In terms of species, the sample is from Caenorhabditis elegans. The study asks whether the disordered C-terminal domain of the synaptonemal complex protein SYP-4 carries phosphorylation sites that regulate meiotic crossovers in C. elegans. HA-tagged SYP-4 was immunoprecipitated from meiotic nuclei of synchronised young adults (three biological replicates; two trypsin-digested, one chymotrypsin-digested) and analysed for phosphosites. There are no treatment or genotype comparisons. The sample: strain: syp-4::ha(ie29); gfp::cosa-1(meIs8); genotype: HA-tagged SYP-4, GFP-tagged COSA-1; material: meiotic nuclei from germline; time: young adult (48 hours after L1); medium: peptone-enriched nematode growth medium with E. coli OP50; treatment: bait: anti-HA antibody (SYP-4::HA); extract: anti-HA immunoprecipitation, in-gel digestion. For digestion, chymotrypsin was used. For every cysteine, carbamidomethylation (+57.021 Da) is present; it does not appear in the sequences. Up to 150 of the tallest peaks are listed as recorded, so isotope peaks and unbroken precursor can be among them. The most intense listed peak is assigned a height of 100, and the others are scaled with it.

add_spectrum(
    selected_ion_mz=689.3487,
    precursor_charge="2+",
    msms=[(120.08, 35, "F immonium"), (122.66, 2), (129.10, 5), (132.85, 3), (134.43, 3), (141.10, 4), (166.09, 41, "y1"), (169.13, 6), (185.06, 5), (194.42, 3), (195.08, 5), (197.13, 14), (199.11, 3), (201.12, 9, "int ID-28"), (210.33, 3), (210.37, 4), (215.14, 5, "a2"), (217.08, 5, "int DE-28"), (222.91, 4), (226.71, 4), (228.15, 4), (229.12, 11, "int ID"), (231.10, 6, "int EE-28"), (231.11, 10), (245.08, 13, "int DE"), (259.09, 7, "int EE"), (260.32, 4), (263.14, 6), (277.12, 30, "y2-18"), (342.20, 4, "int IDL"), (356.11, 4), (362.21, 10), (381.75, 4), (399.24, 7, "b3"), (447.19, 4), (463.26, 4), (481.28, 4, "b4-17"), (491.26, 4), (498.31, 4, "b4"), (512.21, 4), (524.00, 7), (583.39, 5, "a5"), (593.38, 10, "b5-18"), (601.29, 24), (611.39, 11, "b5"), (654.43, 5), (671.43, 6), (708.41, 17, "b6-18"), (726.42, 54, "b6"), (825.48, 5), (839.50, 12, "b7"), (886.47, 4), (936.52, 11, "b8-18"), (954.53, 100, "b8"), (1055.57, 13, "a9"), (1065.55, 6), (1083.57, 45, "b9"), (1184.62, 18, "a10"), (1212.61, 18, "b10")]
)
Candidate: EIRVIDLDEEF, secure, 99%
Elemental formula: C61H96N14O22 | Calculated monoisotopic mass: 1376.6824 Da | Share of listed intensity explained: 73% | Bond coverage: 8 of 10 | Species: Homo sapiens | Order taken from the database: E1-R3